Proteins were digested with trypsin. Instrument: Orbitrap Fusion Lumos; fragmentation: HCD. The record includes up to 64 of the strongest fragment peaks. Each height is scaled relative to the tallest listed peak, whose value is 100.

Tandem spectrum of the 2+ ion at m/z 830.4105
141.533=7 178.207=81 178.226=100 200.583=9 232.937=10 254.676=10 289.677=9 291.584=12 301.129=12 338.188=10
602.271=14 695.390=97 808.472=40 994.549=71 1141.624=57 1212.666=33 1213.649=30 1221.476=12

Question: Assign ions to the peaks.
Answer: 338.188 -> y2; 695.390 -> y5; 808.472 -> y6; 994.549 -> y7; 1141.624 -> y8; 1212.666 -> y9; 301.129 -> b3; 602.271 -> b6-CH4SO

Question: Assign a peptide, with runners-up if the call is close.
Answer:
1. GWGM[Oxidation]AFWIPFIYR (99%)

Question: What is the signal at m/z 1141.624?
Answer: mz=1141.624; ion=y8; description=the last 8 residues (FWIPFIYR), charge 1+

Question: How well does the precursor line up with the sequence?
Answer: Error in ppm: -0.2 (calculated m/z 830.4107).